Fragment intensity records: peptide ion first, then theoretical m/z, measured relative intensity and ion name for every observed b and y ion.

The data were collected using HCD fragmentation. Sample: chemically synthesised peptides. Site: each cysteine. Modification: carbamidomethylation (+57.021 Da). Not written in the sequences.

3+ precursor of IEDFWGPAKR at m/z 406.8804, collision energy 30
175.119, int 157 y1+
236.156, int 49 y4++
243.134, int 61 b2+
264.666, int 57 y5++
303.214, int 27 y2+
357.706, int 176 y6++
358.161, int 20 b3+
374.251, int 42 y3+
431.240, int 146 y7++
471.304, int 302 y4+
488.754, int 136 y8++
528.325, int 999 y5+
553.275, int 136 y9++
714.405, int 400 y6+
861.473, int 59 y7+
976.500, int 15 y8+

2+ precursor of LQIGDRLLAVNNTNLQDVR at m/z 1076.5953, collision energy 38
175.119, int 193 y1+
242.150, int 201 b2+
274.187, int 999 y2+
355.234, int 16 b3+
389.214, int 35 y3+
517.273, int 26 y4+
630.357, int 23 y5+
683.383, int 58 b6+
744.400, int 37 y6+
796.468, int 26 b7+
813.458, int 193 y14++
818.462, int 8 b15++
845.448, int 22 y7+
899.482, int 6 y16++
909.552, int 46 b8+
956.024, int 17 y17++
959.490, int 33 y8+
980.589, int 51 b9+
1020.053, int 5 y18++
1073.533, int 84 y9+
1079.657, int 67 b10+
1172.602, int 52 y10+
1193.700, int 33 b11+
1243.639, int 97 y11+
1307.743, int 28 b12+
1356.723, int 58 y12+
1469.807, int 46 y13+
1522.834, int 7 b14+
1879.003, int 64 b17+

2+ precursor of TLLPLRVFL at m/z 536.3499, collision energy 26
132.102, int 16 y1+
215.139, int 712 b2+
279.170, int 18 y2+
328.223, int 137 b3+
347.734, int 2 b6++
372.742, int 263 y6++
378.239, int 2 y3+
397.268, int 7 b7++
425.276, int 4 b4+
429.284, int 219 y7++
470.803, int 3 b8++
534.340, int 13 y4+
647.424, int 29 y5+
694.461, int 7 b6+
744.477, int 999 y6+
793.529, int 20 b7+
857.561, int 293 y7+
940.598, int 14 b8+
970.645, int 4 y8+